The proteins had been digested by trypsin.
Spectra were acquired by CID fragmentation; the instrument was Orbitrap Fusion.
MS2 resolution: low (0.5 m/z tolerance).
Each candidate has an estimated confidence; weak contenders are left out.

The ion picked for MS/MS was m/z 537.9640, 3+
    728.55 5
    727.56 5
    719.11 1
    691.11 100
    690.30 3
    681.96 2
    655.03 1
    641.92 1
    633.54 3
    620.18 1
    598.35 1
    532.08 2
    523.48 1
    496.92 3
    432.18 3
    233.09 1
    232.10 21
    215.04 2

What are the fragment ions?
232.10 -> y2 | 432.18 -> b3(2+) | 496.92 -> b4(2+) | 633.54 -> b7(2+) | 691.11 -> b8(2+)

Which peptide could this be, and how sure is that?
(tmt)-K(tmt)FEETTADGR (98%)

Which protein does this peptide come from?
Fatty acid-binding protein 5 (FABP5, Q01469), residues 72 to 81.

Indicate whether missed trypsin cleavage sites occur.
1, after K1.

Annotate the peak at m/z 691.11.
mz=691.11; ion=b8(2+); description=the first 8 residues (KFEETTAD), charge 2+

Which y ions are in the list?
y2.